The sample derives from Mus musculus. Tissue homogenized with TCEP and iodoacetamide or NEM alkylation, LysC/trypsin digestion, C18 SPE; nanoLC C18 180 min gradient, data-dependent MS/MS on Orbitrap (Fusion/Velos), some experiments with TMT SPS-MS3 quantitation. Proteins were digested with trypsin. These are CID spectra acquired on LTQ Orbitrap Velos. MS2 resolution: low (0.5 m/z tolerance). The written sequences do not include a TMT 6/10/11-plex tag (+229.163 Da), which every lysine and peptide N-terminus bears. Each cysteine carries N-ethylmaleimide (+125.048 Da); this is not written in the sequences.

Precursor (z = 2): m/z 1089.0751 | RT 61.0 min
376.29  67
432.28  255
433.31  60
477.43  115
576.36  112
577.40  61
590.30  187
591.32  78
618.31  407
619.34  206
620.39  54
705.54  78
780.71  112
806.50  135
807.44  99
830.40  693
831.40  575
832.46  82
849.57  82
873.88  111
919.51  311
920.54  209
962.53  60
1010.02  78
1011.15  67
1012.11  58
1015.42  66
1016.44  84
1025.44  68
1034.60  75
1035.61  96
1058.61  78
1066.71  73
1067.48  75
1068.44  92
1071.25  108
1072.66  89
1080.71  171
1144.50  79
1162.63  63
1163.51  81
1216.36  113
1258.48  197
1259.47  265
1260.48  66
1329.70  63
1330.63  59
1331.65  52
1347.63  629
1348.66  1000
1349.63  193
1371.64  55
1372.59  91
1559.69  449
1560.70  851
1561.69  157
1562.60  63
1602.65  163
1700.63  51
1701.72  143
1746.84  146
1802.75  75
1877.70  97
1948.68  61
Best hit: AMWPDGQQDITEVTK - 99%
Calculated monoisotopic mass: 2176.1240 Da | From protein: Unconventional myosin-Ig (Myo1g, Q5SUA5) | Residues: 563-577
Peak annotations: 830.40: b5, 1347.63: y10, 1559.69: y12, 618.31: b3, 919.51: y6, 432.28: b2, 920.54: y6 M+1, 619.34: b3 M+1, 1258.48: b9, 590.30: a3, 806.50: y5, 477.43: y2, 576.36: y3, 780.71: y12^2, 873.88: y13^2, 1144.50: y8-H2O, 705.54: y4, 1034.60: y7, 376.29: y1, 1015.42: b7, 1162.63: y8, 1329.70: y10-H2O, 433.31: b2 M+1, 1371.64: b10